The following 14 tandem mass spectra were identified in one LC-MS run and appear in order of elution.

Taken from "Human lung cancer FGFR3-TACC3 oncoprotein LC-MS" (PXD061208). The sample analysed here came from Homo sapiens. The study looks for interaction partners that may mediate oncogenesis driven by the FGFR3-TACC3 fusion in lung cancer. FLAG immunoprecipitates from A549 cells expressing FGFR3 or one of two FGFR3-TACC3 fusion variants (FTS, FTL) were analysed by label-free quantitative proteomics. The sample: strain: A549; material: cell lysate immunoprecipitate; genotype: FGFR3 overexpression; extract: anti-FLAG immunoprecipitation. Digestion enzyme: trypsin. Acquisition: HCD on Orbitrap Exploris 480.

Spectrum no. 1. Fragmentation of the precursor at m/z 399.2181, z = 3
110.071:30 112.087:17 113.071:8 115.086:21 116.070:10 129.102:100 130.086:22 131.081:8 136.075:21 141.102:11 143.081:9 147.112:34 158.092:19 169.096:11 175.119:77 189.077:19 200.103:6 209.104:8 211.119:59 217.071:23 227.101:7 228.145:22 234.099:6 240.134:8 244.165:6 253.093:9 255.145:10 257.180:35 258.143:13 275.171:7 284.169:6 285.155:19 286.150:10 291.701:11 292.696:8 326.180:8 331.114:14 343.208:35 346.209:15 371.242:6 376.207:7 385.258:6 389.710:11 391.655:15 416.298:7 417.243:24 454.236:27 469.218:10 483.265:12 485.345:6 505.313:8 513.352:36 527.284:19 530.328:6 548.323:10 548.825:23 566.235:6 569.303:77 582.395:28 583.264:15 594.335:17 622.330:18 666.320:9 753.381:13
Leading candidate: AKHAEELAAQK [high]
Peak labels:
| m/z | ion |
|---|---|
| 110.071 | Imm-H |
| 129.102 | y1-H2O |
| 130.086 | y1-NH3 |
| 147.112 | y1 |
| 258.143 | y2-NH3 |
| 275.171 | y2 |
| 346.209 | y3 |
| 417.243 | y4 |
| 530.328 | y5 |
| 666.320 | b6 |

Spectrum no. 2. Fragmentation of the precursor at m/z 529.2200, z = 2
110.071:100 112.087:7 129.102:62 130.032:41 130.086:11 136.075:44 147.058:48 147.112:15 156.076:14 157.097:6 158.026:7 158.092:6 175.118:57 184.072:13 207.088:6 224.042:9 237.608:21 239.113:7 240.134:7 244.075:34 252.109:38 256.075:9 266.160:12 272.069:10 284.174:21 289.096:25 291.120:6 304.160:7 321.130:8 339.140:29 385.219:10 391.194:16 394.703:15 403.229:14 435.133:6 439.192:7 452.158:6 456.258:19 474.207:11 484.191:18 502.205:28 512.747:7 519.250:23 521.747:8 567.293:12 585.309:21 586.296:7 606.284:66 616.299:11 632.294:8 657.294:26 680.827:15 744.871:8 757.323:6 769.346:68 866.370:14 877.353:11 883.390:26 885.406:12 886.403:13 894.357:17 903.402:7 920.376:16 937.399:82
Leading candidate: C[+71.0371]NYSQSER [high]
Peak labels:
| m/z | ion |
|---|---|
| 112.087 | Imm-R-NH3 |
| 136.075 | Imm-Y |
| 147.058 | a1 |
| 158.092 | y1-NH3 |
| 175.118 | y1 |
| 272.069 | b2-NH3 |
| 289.096 | b2 |
| 304.160 | y2 |
| 391.194 | y3 |
| 435.133 | b3-NH3 |
| 452.158 | b3 |
| 519.250 | y4 |
| 606.284 | y5 |
| 769.346 | y6 |
| 866.370 | y7-NH3 |
| 883.390 | y7 |

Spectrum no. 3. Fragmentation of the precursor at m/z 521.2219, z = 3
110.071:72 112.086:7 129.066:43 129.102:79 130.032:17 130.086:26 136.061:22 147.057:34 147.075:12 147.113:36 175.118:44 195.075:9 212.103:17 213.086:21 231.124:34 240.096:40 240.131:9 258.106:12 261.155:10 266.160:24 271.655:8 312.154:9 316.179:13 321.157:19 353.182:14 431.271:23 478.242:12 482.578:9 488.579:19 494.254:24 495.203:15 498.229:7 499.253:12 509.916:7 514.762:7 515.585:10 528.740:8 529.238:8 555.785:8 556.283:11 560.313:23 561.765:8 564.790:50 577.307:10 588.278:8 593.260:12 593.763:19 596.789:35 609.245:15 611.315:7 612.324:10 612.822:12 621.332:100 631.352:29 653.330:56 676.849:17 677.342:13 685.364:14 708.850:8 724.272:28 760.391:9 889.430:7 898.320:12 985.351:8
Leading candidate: KHPDVSC[+71.0371]DNC[+71.0371]C[+71.0371]K [high]
Peak labels:
| m/z | ion |
|---|---|
| 110.071 | Imm-H |
| 129.102 | y1-H2O |
| 130.086 | y1-NH3 |
| 147.113 | y1 |
| 266.160 | b2 |
| 312.154 | int. PDV |
| 321.157 | y2 |
| 478.242 | b4 |
| 495.203 | y3 |
| 577.307 | b5 |
| 609.245 | y4 |
| 724.272 | y5 |
| 898.320 | y6 |
| 985.351 | y7 |
Further peaks fit a co-eluting peptide: EQLM[Oxidation]REEAEQKR (3+), giving y1 175.118, b2 258.106, y3 431.271, y4 560.313, y5 631.352, y6 760.391, y7 889.430

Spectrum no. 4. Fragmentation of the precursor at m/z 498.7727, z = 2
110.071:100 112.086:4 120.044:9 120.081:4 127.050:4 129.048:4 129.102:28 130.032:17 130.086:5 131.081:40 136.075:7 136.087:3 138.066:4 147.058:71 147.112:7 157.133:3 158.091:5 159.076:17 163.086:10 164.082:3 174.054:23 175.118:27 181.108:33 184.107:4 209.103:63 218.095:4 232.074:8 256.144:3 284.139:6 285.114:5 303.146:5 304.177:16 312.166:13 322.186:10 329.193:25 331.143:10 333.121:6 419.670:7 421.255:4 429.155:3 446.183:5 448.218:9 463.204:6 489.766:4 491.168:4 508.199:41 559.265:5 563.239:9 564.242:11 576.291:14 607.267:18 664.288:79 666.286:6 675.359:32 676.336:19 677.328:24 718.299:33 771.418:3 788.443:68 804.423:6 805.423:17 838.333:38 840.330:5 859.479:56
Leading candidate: HAIVIC[+71.0371]NR [high]
Peak labels:
| m/z | ion |
|---|---|
| 110.071 | Imm-H |
| 112.086 | Imm-R-NH3 |
| 158.091 | y1-NH3 |
| 175.118 | y1 |
| 181.108 | a2 |
| 209.103 | b2 |
| 304.177 | b3-H2O |
| 322.186 | b3 |
| 421.255 | b4 |
| 446.183 | y3-NH3 |
| 463.204 | y3 |
| 489.766 | prec-H2O 2+ |
| 559.265 | y4-NH3 |
| 576.291 | y4 |
| 675.359 | y5 |
| 771.418 | y6-NH3 |
| 788.443 | y6 |
| 804.423 | b7-H2O |
| 859.479 | y7 |

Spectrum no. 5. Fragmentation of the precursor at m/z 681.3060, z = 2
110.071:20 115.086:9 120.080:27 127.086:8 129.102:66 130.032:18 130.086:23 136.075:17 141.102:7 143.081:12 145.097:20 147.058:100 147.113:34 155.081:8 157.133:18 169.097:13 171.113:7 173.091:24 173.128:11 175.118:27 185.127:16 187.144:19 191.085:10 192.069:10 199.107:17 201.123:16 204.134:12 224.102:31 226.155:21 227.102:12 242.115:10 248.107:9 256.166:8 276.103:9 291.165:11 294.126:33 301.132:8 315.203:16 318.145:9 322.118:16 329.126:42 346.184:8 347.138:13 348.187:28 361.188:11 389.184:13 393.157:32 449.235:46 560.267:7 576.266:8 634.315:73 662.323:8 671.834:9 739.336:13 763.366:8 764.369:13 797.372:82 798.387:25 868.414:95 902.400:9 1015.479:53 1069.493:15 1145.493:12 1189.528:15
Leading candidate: ATC[+71.0371]FAYGQTGSGK [high]
Peak labels:
| m/z | ion |
|---|---|
| 120.080 | Imm-F |
| 129.102 | y1-H2O |
| 130.086 | y1-NH3 |
| 136.075 | Imm-Y |
| 145.097 | a2 |
| 147.113 | y1 |
| 155.081 | b2-H2O |
| 173.091 | b2 |
| 204.134 | y2 |
| 248.107 | int. TC[+71.0371]-CO |
| 276.103 | int. TC[+71.0371] |
| 291.165 | y3 |
| 294.126 | int. C[+71.0371]F-CO |
| 322.118 | int. C[+71.0371]F |
| 329.126 | b3-H2O |
| 347.138 | b3 |
| 348.187 | y4 |
| 393.157 | int. C[+71.0371]FA |
| 449.235 | y5 |
| 560.267 | y6-NH3 |
| 634.315 | y7 |
| 797.372 | y8 |
| 868.414 | y9 |
| 1015.479 | y10 |
| 1189.528 | y11 |

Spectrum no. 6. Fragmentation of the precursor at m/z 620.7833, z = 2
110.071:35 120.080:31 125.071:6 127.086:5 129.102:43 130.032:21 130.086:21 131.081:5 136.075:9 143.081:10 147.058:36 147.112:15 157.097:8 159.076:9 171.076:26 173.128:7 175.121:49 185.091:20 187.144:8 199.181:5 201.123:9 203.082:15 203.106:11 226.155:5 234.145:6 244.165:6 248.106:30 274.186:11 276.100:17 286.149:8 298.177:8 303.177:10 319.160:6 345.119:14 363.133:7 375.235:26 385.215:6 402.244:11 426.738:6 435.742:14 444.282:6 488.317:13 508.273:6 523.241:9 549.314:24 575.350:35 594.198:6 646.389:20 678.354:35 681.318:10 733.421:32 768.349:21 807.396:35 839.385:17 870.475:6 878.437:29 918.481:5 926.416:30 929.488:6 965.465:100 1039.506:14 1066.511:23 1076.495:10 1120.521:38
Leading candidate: C[+71.0371]TSAEEFVQR [high]
Peak labels:
| m/z | ion |
|---|---|
| 120.080 | Imm-F |
| 131.081 | int. SA-CO |
| 147.058 | a1 |
| 159.076 | int. SA |
| 175.121 | y1 |
| 248.106 | a2 |
| 276.100 | b2 |
| 286.149 | y2-NH3 |
| 303.177 | y2 |
| 345.119 | b3-H2O |
| 363.133 | b3 |
| 385.215 | y3-NH3 |
| 402.244 | y3 |
| 549.314 | y4 |
| 678.354 | y5 |
| 807.396 | y6 |
| 878.437 | y7 |
| 965.465 | y8 |
| 1066.511 | y9 |

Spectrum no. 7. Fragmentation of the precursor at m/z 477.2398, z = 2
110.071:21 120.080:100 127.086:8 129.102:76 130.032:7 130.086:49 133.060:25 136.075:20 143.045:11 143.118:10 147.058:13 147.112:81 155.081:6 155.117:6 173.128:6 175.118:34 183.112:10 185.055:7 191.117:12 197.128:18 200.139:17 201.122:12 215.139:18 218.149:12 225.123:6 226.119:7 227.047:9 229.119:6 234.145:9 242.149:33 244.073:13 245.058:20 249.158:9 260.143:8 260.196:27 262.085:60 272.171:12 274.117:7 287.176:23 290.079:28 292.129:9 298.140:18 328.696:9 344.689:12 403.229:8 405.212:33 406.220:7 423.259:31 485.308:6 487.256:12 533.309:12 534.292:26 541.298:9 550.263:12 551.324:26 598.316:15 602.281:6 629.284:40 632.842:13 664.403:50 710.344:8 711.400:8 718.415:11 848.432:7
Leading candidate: DC[+71.0371]IQYIK [high]
Peak labels:
| m/z | ion |
|---|---|
| 129.102 | y1-H2O |
| 130.086 | y1-NH3 |
| 136.075 | Imm-Y |
| 147.112 | y1 |
| 260.196 | y2 |
| 262.085 | a2 |
| 290.079 | b2 |
| 405.212 | int. IQY |
| 423.259 | y3 |
| 533.309 | y4-H2O |
| 534.292 | y4-NH3 |
| 664.403 | y5 |

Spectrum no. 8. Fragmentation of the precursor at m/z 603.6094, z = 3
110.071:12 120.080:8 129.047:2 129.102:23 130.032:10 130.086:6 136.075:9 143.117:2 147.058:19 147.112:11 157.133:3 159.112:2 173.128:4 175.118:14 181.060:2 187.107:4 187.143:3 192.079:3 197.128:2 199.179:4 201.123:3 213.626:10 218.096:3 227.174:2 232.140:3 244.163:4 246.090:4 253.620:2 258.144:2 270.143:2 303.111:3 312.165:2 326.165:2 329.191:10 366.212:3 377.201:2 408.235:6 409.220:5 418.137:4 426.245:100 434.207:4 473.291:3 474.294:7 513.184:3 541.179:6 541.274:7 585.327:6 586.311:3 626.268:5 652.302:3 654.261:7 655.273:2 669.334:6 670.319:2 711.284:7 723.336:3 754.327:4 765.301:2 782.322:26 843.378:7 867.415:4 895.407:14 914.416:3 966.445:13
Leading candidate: DC[+71.0371]NHLGALAC[+71.0371]QDPPGR [high]
Peak labels:
| m/z | ion |
|---|---|
| 110.071 | Imm-H |
| 175.118 | y1 |
| 213.626 | y4 2+ |
| 218.096 | int. AC[+71.0371]-CO |
| 232.140 | y2 |
| 246.090 | int. AC[+71.0371] |
| 303.111 | int. C[+71.0371]Q |
| 312.165 | y3-NH3 |
| 326.165 | y6-H2O 2+ |
| 329.191 | y3 |
| 408.235 | y4-H2O |
| 409.220 | y4-NH3 |
| 418.137 | int. C[+71.0371]QD |
| 426.245 | y4 |
| 513.184 | a4 |
| 541.179 | b4 |
| 541.274 | y5 |
| 626.268 | b11-NH3 2+ |
| 652.302 | y6-NH3 |
| 654.261 | b5 |
| 669.334 | y6 |
| 711.284 | b6 |
| 754.327 | a7 |
| 765.301 | b7-NH3 |
| 782.322 | b7 |
| 843.378 | y7 |
| 867.415 | a8 |
| 895.407 | b8 |
| 914.416 | y8 |
| 966.445 | b9 |

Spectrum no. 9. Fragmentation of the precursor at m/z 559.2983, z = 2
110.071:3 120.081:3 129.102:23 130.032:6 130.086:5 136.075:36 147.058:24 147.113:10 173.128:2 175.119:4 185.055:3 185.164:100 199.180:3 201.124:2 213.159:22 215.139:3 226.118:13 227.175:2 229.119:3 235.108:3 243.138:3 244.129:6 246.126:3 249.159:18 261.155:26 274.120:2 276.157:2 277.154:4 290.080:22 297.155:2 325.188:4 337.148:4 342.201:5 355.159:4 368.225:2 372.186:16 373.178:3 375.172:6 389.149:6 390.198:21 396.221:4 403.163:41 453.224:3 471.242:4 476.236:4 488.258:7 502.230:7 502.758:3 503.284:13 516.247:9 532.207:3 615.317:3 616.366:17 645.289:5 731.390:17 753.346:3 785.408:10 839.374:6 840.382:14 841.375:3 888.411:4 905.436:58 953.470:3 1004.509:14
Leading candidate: IVC[+71.0371]DLIENK [high]
Peak labels:
| m/z | ion |
|---|---|
| 129.102 | y1-H2O |
| 130.086 | y1-NH3 |
| 147.113 | y1 |
| 185.164 | a2 |
| 199.180 | int. LI-CO |
| 201.124 | int. DL-CO |
| 213.159 | b2 |
| 227.175 | int. LI |
| 229.119 | int. DL |
| 243.138 | y4-H2O 2+ |
| 244.129 | y2-NH3 |
| 246.126 | int. VC[+71.0371]-CO |
| 261.155 | y2 |
| 274.120 | int. VC[+71.0371] |
| 290.080 | int. C[+71.0371]D |
| 342.201 | int. DLI |
| 372.186 | y3-H2O |
| 389.149 | int. VC[+71.0371]D |
| 390.198 | y3 |
| 403.163 | int. C[+71.0371]DL |
| 453.224 | y7 2+ |
| 471.242 | int. DLIE |
| 502.230 | b4 |
| 502.758 | y8 2+ |
| 503.284 | y4 |
| 516.247 | int. C[+71.0371]DLI |
| 615.317 | b5 |
| 616.366 | y5 |
| 731.390 | y6 |
| 888.411 | y7-NH3 |
| 905.436 | y7 |
| 953.470 | b8-H2O |
| 1004.509 | y8 |

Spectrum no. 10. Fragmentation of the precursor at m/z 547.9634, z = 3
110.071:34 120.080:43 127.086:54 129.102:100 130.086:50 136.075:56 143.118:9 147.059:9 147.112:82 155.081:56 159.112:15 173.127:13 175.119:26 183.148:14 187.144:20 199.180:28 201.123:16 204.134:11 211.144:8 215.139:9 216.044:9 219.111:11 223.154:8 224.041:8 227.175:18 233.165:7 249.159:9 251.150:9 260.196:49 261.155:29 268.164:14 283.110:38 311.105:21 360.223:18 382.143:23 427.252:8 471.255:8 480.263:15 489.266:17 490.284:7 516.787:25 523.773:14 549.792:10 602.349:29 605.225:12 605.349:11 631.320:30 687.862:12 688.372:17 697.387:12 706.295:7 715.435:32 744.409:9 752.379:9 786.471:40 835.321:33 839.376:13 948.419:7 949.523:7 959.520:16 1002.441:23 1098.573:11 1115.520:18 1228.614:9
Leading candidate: GPLLYC[+71.0371]ARPPQDLK [high]
Peak labels:
| m/z | ion |
|---|---|
| 127.086 | a2 |
| 129.102 | y1-H2O |
| 130.086 | y1-NH3 |
| 136.075 | Imm-Y |
| 147.112 | y1 |
| 155.081 | b2 |
| 260.196 | y2 |
| 268.164 | b3 |
| 549.792 | y9 2+ |
| 631.320 | y10 2+ |
| 687.862 | y11 2+ |
| 697.387 | y6 |
| 744.409 | y12 2+ |
| 1098.573 | y9 |
Further peaks fit a co-eluting peptide: M[Oxidation]YAIIEVGGK (2+), giving y2 204.134, y3 261.155, b2 311.105, y4 360.223, b3 382.143, y5 489.266, y6 602.349, y7 715.435, y8 786.471

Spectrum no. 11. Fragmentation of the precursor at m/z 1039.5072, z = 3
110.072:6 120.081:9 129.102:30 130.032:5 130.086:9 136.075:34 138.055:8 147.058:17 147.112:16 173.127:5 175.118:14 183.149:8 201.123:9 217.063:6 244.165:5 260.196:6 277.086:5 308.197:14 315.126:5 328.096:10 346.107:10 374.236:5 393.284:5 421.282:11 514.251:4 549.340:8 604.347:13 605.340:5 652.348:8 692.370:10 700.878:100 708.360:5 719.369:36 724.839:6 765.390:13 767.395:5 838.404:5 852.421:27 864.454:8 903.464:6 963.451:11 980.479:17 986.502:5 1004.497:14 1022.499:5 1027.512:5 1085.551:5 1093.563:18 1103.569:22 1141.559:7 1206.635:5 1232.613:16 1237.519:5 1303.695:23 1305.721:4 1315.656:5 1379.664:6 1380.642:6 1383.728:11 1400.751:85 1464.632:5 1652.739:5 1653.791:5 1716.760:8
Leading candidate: KYLAGADPSTVEM[+15.9949]C[+71.0371]YPPIIQSGGNYNLK [high]
Peak labels:
| m/z | ion |
|---|---|
| 129.102 | y1-H2O |
| 130.086 | y1-NH3 |
| 136.075 | Imm-Y |
| 147.112 | y1 |
| 173.127 | int. TV-CO |
| 201.123 | int. TV |
| 260.196 | y2 |
| 277.086 | int. EM[+15.9949] |
| 308.197 | int. PPI |
| 315.126 | int. AGAD |
| 374.236 | y3 |
| 421.282 | int. PPII |
| 514.251 | int. PSTVE |
| 549.340 | int. PPIIQ |
| 604.347 | b6 |
| 652.348 | y12 2+ |
| 692.370 | y13-NH3 2+ |
| 700.878 | y13 2+ |
| 708.360 | y6 |
| 719.369 | b7 |
| 765.390 | y7 |
| 852.421 | y8 |
| 903.464 | b9 |
| 963.451 | y9-NH3 |
| 980.479 | y9 |
| 986.502 | b10-H2O |
| 1004.497 | b10 |
| 1085.551 | b11-H2O |
| 1093.563 | y10 |
| 1103.569 | b11 |
| 1206.635 | y11 |
| 1232.613 | b12 |
| 1303.695 | y12 |
| 1315.656 | b13-CH4SO |
| 1379.664 | b13 |
| 1383.728 | y13-NH3 |
| 1400.751 | y13 |
| 1716.760 | b15 |

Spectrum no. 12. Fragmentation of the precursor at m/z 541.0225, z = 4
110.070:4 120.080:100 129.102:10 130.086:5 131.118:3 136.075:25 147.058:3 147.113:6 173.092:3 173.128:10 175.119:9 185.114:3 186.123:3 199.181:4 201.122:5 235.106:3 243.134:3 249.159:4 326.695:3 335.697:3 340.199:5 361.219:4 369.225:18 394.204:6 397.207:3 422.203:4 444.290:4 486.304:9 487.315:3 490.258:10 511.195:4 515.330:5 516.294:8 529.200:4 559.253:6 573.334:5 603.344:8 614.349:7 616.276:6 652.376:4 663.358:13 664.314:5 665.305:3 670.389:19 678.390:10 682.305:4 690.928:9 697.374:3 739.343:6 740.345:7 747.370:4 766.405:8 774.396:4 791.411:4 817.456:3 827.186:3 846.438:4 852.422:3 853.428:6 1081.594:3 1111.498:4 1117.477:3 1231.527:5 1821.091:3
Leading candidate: C[+71.0371]DSLLHFTENLFPSPNKK [high]
Peak labels:
| m/z | ion |
|---|---|
| 110.070 | Imm-H |
| 120.080 | Imm-F |
| 129.102 | y1-H2O |
| 130.086 | y1-NH3 |
| 147.058 | a1 |
| 147.113 | y1 |
| 173.128 | int. SL-CO |
| 201.122 | int. SL |
| 326.695 | y6-H2O 2+ |
| 335.697 | y6 2+ |
| 340.199 | int. PNK |
| 486.304 | y4 |
| 559.253 | b9 2+ |
| 573.334 | y5 |
| 616.276 | b10 2+ |
| 652.376 | y6-H2O |
| 664.314 | b11-NH3 2+ |
| 670.389 | y6 |
| 740.345 | b6 |
| 817.456 | y7 |
| 1117.477 | b9 |
| 1231.527 | b10 |
Further peaks fit a co-eluting peptide: EFHDPLIYIESVR (3+), giving y1 175.119, y3 361.219, y4 490.258, b4 529.200, y5 603.344, b6 739.343, y6 766.405, b7 852.422

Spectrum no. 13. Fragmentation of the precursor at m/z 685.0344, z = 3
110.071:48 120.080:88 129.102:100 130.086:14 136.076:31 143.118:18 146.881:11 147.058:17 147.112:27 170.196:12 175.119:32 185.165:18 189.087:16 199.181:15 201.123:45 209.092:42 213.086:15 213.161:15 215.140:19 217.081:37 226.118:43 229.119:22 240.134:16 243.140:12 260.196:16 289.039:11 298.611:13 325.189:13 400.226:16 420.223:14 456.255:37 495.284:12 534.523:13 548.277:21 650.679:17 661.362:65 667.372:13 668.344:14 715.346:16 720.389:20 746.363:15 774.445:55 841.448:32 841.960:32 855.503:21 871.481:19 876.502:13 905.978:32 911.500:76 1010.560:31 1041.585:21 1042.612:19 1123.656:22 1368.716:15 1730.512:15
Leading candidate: NKEELAC[+71.0371]ALVHILQSTGR [high]
Peak labels:
| m/z | ion |
|---|---|
| 110.071 | Imm-H |
| 175.119 | y1 |
| 226.118 | b2-NH3 |
| 420.223 | y4 |
| 456.255 | y8 2+ |
| 548.277 | y5 |
| 661.362 | y6 |
| 720.389 | y13 2+ |
| 774.445 | y7 |
| 841.448 | y15 2+ |
| 905.978 | y16 2+ |
| 911.500 | y8 |
| 1010.560 | y9 |
| 1123.656 | y10 |
| 1368.716 | y12 |

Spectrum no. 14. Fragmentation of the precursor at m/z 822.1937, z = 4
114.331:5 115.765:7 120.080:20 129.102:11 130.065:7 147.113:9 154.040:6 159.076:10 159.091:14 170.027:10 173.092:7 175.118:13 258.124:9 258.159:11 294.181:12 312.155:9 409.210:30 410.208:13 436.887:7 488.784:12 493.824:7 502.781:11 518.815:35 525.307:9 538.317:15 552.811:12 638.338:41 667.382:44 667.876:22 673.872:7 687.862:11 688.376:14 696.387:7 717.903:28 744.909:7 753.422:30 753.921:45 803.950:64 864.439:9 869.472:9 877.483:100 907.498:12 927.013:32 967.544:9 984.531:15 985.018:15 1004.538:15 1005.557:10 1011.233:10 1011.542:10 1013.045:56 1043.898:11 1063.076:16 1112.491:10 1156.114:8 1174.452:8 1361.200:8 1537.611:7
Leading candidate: GTPPVDPKLAWVGDVFTATPAEPRPLTSPLR [high]
Peak labels:
| m/z | ion |
|---|---|
| 120.080 | Imm-F |
| 159.076 | b2 |
| 159.091 | Imm-W |
| 173.092 | int. TA |
| 175.118 | y1 |
| 258.124 | int. AW |
| 294.181 | int. PPV |
| 312.155 | int. PVD |
| 409.210 | int. PPVD |
| 518.815 | y9 2+ |
| 667.382 | y12 2+ |
| 717.903 | y13 2+ |
| 744.909 | y14-NH3 2+ |
| 753.422 | y14 2+ |
| 753.921 | y14 2+ 13C |
| 803.950 | y15 2+ |
| 877.483 | y16 2+ |
| 927.013 | y17 2+ |
| 984.531 | y18 2+ |
| 1004.538 | y19-NH3 2+ |
| 1013.045 | y19 2+ |